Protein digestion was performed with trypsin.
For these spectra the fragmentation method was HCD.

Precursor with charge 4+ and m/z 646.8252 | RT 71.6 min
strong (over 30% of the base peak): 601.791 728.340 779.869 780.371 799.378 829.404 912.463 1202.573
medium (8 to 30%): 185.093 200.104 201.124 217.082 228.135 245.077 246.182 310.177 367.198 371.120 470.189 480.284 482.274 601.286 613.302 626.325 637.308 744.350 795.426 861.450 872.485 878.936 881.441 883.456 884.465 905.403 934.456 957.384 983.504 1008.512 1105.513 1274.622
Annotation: {"246.182": "y2+ +VK", "905.403": "y7+", "1105.513": "y9+ +SI", "1202.573": "y10+ +P", "601.791": "y10++", "637.308": "y11++ +A", "482.274": "b4+", "728.340": "b6+ +MD", "799.378": "b7+ +A", "912.463": "b8+ +L", "983.504": "b9+ +A", "780.371": "b21+++", "884.465": "a8+", "185.093": "int(PS)", "200.104": "int(AQ)", "201.124": "int(SI)"}
Suggested sequence: RPDIMDALAQSIAPSIYEHDDVK (confidence 99%)
Mods: none; Elemental formula: C112H178N30O38S; Mass error: +3.0 ppm; Backbone bonds with an ion: 10 of 22; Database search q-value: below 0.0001; Measured neutral mass: 2583.272 Da